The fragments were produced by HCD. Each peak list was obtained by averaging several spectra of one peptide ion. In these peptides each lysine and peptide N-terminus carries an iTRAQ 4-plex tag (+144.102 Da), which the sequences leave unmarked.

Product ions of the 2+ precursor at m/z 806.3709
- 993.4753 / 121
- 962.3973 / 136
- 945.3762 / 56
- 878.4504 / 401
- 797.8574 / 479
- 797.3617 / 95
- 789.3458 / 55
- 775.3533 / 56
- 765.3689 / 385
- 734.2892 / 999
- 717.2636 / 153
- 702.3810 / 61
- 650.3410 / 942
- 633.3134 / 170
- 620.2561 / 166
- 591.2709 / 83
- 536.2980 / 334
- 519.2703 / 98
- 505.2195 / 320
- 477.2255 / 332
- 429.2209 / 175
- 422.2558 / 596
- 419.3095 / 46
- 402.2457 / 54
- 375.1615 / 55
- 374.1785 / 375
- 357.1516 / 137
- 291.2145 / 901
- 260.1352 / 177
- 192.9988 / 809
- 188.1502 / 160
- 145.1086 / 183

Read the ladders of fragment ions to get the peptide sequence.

With m/z 806.3709 and charge 2+, the precursor has a neutral mass of 1610.727 Da.

Start at 19.018 (water plus a proton) and follow the y series from the C-terminus:
y1 291.2145: +272.1967 = K(+144.10)
y2 422.2558: +131.0413 = M
y3 536.2980: +114.0422 = N
y4 650.3410: +114.0430 = N
y5 765.3689: +115.0279 = D
y6 878.4504: +113.0815 = L/I
y7 993.4753: +115.0249 = D
The last y ion falls 618.26 short of MH+, which corresponds to a gap of unknown composition

Reading from the N-terminal end, the b series starts at a proton (1.007):
b1 260.1352: +259.1279 = D with the terminal +144.10
b2 374.1785: +114.0433 = N
b3 505.2195: +131.0410 = M
b5 734.2892: +229.0697 = a gap (could be D + N, in either order)
b7 962.3973: +228.1081 = a gap (could be D + L/I, or E + V, or M + P, in either order)

Between the cleavages of b 505.2195 and y 993.4753, by the precursor mass: 114.05 = N

Peptide matched to the spectrum: DNMNDIDNNMK, computed mass 1610.727 Da. The masses do not tell L from I, so that choice is not read from the ladders.

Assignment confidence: 0.99
Peak annotations: 145.1086: intact tag, 260.1352: b1, 291.2145: y1, 357.1516: b2-NH3, 374.1785: b2, 422.2558: y2, 477.2255: a3, 505.2195: b3, 519.2703: y3-NH3, 536.2980: y3, 633.3134: y4-NH3, 650.3410: y4, 717.2636: b5-NH3, 734.2892: b5, 765.3689: y5, 797.3617: p-H2O(2+), 797.8574: p-NH3(2+), 878.4504: y6, 945.3762: b7-NH3, 962.3973: b7, 993.4753: y7